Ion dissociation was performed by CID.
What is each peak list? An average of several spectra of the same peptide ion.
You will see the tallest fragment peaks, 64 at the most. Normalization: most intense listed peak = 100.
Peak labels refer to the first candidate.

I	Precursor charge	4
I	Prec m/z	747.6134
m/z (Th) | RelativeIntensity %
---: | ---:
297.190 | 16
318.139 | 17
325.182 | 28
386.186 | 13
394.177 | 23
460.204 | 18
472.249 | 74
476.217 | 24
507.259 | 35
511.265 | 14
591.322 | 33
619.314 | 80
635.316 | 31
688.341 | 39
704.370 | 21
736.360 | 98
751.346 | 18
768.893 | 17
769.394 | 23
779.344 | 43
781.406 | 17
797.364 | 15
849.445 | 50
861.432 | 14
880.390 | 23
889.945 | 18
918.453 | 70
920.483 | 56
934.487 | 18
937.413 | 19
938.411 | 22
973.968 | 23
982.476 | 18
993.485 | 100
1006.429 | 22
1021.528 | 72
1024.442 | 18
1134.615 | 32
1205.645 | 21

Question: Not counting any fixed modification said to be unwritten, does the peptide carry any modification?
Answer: Yep: carbamidomethylation on C7.

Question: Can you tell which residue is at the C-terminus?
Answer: Histidine (H).

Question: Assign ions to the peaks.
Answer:
y(3) +THH: 394.177
y(4) +L: 507.259
y(5) +Q: 635.316
y(6) +T: 736.360
y(7) +I: 849.445
y(8) +A: 920.483
y(9) +T: 1021.528
y(9)^2+: 511.265
y(10) +L: 1134.615
y(11) +A: 1205.645
y(13)^2+ +TT: 704.370
y(14)^2+ +E: 768.893
y(16)^2+ +GQ: 861.432
y(17)^2+ +G: 889.945
y(18)^2+ +G: 918.453
y(19)^2+ +Q: 982.476
b(4): 325.182
b(5) +F: 472.249
b(6) +F: 619.314
b(7) +C(+57.02): 779.344
b(8) +T: 880.390
b(9) +G: 937.413
b(10) +S: 1024.442
y(19)-17^2+: 973.968
b(10)-18: 1006.429
a(4): 297.190
a(6): 591.322
a(7): 751.346
int QETT: 460.204
y(14)^2+ isotope: 769.394
b(9) isotope: 938.411

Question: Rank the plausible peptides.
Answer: PAGVFFC(+57.02)TGSQGGGQETTALTAITQLTHH
Reliability: high
Other contenders: none found

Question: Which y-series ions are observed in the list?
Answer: y3, y4, y5, y6, y7, y8, y9, y10, y11, y13, y14, y16, y17, y18 and y19.